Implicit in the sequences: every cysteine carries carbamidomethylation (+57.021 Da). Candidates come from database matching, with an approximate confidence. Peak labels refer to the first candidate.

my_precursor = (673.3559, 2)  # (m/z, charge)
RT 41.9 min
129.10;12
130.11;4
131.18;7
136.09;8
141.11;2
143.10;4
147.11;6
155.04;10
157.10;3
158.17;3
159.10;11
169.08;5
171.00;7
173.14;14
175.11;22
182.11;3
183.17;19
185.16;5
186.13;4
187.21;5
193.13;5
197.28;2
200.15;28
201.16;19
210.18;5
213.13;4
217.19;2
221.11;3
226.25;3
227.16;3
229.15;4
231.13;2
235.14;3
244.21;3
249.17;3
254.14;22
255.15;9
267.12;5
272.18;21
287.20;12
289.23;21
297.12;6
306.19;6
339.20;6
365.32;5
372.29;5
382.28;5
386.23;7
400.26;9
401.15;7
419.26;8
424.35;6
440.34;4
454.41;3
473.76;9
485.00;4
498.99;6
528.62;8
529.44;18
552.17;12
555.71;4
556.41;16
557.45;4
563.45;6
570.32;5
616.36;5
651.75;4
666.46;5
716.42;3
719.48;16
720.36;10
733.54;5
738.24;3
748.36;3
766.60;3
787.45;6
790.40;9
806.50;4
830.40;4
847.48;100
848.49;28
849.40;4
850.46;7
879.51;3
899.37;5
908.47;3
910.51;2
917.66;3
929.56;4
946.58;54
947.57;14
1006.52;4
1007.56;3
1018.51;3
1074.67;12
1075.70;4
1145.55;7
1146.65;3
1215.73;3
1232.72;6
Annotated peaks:
- 847.48: y7
- 946.58: y8
- 848.49: y7+i
- 175.11: y1
- 254.14: b3-H2O
- 272.18: b3
- 289.23: y2-NH3
- 183.17: b2-H2O
- 556.41: y4 or b6
- 719.48: y5
- 947.57: y8+i
- 173.14: a2
- 1074.67: y9
- 790.40: y6 or b8
- 400.26: b4
- 473.76: y8^2
- 419.26: y3
- 136.09: imm Y
- 1145.55: y10
- 306.19: y2
- 1232.72: y11
- 382.28: b4-H2O
- 372.29: a4
- 929.56: y8-NH3
- 1075.70: y9+i
- 830.40: y7-NH3
- 1146.65: y10+i
- 1215.73: y11-NH3
- 158.17: y1-NH3
- 244.21: a3
- 910.51: b9-NH3
ID: LSAQVGAYHLMR - 99%
Mods: none | Calculated monoisotopic mass: 1344.6972 Da | Share of listed intensity explained: 54% | Cleavages seen: 9 of 11 | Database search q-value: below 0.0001 | Protein: Alanine dehydrogenase (ald, A0QVQ8) | Protein's organism: Mycolicibacterium smegmatis | Precursor neutral mass: 1344.697 Da | Order taken from the database: G6-A7, Y8-H9

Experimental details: The sample analysed here came from Mycolicibacterium smegmatis. Sample details: material: whole cells; medium: Middlebrook 7H9; time: mid-exponential phase (OD600 0.8); genotype: wild type. The digest was prepared with trypsin. For these measurements the instrument was Orbitrap Fusion. Fragment m/z values are accurate only to about 0.5.